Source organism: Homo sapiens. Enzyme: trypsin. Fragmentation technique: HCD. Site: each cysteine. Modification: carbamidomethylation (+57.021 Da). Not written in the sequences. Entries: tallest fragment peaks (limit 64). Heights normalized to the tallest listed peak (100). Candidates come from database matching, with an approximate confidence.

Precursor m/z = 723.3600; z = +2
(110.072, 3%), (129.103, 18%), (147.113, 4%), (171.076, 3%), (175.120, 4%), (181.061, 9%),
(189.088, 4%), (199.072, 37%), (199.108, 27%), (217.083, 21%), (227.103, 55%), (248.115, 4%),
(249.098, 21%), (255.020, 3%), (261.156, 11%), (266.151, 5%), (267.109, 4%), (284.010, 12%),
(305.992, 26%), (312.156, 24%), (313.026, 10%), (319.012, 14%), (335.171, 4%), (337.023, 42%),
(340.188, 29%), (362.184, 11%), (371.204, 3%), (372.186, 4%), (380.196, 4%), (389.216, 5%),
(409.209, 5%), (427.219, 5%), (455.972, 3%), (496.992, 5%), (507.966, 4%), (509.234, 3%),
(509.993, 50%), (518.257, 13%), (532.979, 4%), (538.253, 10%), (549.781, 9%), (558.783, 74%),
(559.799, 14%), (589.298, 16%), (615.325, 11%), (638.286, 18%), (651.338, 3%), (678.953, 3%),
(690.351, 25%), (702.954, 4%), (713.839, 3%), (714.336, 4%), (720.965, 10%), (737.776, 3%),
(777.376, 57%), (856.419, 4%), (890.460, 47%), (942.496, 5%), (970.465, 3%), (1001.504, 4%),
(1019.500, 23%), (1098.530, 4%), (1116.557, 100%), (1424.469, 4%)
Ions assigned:
129.10	y1-H2O
147.11	y1
189.09	a2
199.07	b2-H2O
199.11	internal PE-CO
217.08	b2
227.10	internal PE
261.16	y2
312.16	b3-H2O
340.19	internal LPE
371.20	y3-H2O
372.19	y3-NH3
389.22	y3
409.21	b4-H2O
427.22	b4
518.26	y4
538.25	b5-H2O
549.78	y10-H2O(2+)
558.78	y10(2+)
589.30	y5
615.33	y11(2+)
651.34	b6-H2O
690.35	y6
777.38	y7
890.46	y8
1019.50	y9
1116.56	y10
Best match: ESLPELSTAQ[Deamidated]QNK (prob. 90%)
Formula: C60H100N16O25
Backbone bonds with an ion: 11 of 12
Protein's organism: Homo sapiens